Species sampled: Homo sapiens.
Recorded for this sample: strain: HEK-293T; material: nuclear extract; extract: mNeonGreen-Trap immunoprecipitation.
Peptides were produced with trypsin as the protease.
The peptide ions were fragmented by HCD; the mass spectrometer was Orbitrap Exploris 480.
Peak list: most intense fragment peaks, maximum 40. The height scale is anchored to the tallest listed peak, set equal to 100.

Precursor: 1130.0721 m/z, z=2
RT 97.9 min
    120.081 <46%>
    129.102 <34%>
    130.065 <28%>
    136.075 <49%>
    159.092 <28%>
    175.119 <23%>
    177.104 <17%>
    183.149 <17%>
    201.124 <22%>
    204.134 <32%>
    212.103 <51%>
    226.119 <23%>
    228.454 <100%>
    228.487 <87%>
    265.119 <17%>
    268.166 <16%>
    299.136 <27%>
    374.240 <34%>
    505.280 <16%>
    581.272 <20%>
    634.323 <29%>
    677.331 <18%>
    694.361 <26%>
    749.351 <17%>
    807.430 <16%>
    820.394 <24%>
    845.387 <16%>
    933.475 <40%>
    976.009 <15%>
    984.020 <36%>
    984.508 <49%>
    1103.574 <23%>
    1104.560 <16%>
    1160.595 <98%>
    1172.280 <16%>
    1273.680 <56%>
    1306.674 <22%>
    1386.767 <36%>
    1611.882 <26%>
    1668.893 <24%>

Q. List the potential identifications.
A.
#1 EYPNSGPQLLGGILADEMGLGK (confidence 0.99)

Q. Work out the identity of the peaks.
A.
- y12, 1160.595
- y13, 1273.680
- int. PN, 212.103
- imm(Y), 136.075
- y9, 933.475
- y14, 1386.767
- y20^2, 984.020
- y1-H2O, 129.102
- y4, 374.240
- y2, 204.134
- y6, 634.323
- int. PNS, 299.136
- y16, 1611.882
- y17, 1668.893
- y8, 820.394
- y11, 1103.574
- int. PQ, 226.119
- int. PNSGPQ, 581.272
- y7, 749.351
- a2, 265.119
- y5, 505.280

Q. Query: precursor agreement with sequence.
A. m/z calculated: 1130.0699. Resulting error: +1.9 ppm.

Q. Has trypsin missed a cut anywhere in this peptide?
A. There are none.

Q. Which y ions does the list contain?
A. y2, y4, y5, y6, y7, y8, y9, y11, y12, y13, y14, y16, y17 and y20.